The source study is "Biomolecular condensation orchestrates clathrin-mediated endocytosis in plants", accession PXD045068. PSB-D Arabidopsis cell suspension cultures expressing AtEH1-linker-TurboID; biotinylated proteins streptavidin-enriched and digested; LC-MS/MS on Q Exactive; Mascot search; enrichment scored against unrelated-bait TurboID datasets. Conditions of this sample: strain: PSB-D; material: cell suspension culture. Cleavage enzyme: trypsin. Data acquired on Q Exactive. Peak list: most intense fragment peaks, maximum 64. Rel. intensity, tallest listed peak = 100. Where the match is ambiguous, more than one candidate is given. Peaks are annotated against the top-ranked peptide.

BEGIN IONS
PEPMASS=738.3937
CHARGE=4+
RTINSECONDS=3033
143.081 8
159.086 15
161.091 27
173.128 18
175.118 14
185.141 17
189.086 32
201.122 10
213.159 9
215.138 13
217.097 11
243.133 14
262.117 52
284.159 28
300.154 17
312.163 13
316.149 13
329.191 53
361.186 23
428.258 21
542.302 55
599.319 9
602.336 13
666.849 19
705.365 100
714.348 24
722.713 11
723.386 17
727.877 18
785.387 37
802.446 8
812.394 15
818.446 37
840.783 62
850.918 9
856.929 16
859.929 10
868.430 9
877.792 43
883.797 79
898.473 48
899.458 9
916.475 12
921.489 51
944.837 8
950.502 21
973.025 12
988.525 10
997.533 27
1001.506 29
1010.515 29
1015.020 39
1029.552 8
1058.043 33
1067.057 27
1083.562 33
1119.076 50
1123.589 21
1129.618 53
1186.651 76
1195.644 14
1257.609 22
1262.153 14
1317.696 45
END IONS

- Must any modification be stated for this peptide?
  No.

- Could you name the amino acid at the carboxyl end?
  Arginine [R].

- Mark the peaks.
  175.118 y1
329.191 y3
428.258 y4
542.302 y5
705.365 y6
818.446 y7
1129.618 y10
1186.651 y11
1317.696 y12
727.877 y13^2+
1015.020 y18^2+
1083.562 y19^2+
722.713 y19^3+
1119.076 y20^2+
840.783 y23^3+
883.797 y24^3+
921.489 y25^3+
950.502 y26^3+
189.086 b2
599.319 b11^2+
1010.515 b19^2+
1067.057 b20^2+
1123.589 b21^2+
1262.153 b23^2+
312.163 y3-NH3
284.159 b3-H2O
1001.506 b19-H2O^2+
1058.043 b20-H2O^2+
161.091 a2
173.128 SI-CO internal
201.122 SI internal
213.159 VL internal
215.138 TI internal
243.133 IE internal
300.154 IEG internal

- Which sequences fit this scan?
  TSIEGLIAHFQSVLHMGPTIIYNVPGR
Probability: 0.99
Other contenders: none close
Likely co-fragmented peptide: FNVLLTTYEMVLADSSHLR, 3+, precursor 737.05. Ions: b2 262.117, b3 361.186, y6 714.348, y7 785.387, y8 898.473, y9 997.533, y11 1257.609